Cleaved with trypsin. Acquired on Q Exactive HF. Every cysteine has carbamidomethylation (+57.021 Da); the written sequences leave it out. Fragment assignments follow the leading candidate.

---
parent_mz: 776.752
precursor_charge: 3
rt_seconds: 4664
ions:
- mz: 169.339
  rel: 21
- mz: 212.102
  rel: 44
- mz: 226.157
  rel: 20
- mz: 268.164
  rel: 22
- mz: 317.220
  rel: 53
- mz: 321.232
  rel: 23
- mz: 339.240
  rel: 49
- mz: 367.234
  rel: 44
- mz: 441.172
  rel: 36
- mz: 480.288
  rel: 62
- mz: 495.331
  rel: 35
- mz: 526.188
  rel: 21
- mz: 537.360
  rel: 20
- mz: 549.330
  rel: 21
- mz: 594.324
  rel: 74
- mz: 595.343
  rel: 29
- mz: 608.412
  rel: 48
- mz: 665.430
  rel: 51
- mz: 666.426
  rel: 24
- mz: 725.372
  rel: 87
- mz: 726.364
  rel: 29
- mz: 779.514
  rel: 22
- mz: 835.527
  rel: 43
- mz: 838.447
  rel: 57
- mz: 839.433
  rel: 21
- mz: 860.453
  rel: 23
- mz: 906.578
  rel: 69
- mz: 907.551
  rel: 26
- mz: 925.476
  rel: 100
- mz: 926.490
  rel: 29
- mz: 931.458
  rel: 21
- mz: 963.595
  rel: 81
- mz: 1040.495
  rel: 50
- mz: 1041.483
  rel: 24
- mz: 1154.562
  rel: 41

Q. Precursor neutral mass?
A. In daltons, 2327.234, from (m/z − 1.00728) × 3.

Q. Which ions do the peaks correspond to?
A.
317.220	y3
480.288	y4
594.324	y5
725.372	y6
838.447	y7
925.476	y8
1040.495	y9
1154.562	y10
226.157	b2
339.240	b3
495.331	b5
608.412	b6
665.430	b7
835.527	b9
906.578	b10
963.595	b11
321.232	b3-H2O
212.102	internal PN
268.164	internal PIG
367.234	internal PIGV
441.172	internal PNND

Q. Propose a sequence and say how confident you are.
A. KPIGVLGIGAGPNNDSLMNYGIK [0.99]

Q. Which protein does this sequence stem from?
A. Polysaccharide pyruvyl transferase domain-containing protein (SP_0355, A0A0H2UNJ0, Streptococcus pneumoniae), residues 106 to 128.

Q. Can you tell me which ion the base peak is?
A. The ion observed at m/z 925.476 is y8. It represents the last 8 residues (SLMNYGIK), charge 1+.